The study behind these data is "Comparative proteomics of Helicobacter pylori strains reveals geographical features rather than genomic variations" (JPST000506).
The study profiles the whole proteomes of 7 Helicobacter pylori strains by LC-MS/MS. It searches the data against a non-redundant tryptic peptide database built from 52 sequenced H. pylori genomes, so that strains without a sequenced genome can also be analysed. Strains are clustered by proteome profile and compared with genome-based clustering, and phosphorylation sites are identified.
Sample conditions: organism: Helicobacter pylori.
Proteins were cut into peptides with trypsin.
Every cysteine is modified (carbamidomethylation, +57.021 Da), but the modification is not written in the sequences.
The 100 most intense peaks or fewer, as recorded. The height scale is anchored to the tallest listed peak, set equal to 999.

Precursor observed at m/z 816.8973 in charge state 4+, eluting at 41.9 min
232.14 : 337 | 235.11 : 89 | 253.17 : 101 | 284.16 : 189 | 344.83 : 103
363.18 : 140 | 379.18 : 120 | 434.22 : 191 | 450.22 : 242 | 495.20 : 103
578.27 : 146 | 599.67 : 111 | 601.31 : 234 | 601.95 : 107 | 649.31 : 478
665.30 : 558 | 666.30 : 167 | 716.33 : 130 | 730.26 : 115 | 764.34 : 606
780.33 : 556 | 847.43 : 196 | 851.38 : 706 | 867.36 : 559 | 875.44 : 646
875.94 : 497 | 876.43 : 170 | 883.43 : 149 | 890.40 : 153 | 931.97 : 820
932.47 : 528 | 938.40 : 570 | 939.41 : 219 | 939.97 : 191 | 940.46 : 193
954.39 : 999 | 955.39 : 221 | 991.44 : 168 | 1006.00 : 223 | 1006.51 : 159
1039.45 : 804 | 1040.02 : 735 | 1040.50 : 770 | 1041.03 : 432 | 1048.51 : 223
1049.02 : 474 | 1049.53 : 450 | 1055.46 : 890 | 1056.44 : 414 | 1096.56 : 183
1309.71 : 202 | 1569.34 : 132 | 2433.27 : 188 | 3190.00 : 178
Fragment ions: y2 +GR (232.14), y3 +M[+15.9949] (379.18), y4 +A (450.22), y5 +Q (578.27), y6 +S (665.30), y7 +D (780.33), y8 +S (867.36), y9 +S (954.39), y10 +T (1055.46), y25 3+ (890.40), b12 (1309.71), b16 2+ (875.44), b17 2+ +I (931.97), b19 2+ +FS (1049.02), y6-CH4SO (601.31), y7-CH4SO (716.33), y10-CH4SO (991.44), b2-NH3 (253.17), b19-H2O 2+ (1040.02), b19-NH3 2+ (1040.50), b20-H2O 2+ (1096.56), int(FS) (235.11), b16 2+ M+1 (875.94), b16 2+ M+2 (876.43), b17 2+ M+1 (932.47), y9 M+1 (955.39), b19 2+ M+1 (1049.53)
Proposed peptide: IRPQTIAAEDTLHDMGIFSITSSDSQAM[+15.9949]GR
Certainty: probable, 90%
Other possibilities: none in contention
PTMs: oxidation on M28
Error: +1.5 ppm
Intensity explained: 60%
Bonds covered: 14 of 29
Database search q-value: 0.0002
Protein: Urease subunit beta (ureB, P69996)
Protein positions: 339-368
Precursor neutral mass: 3263.560 Da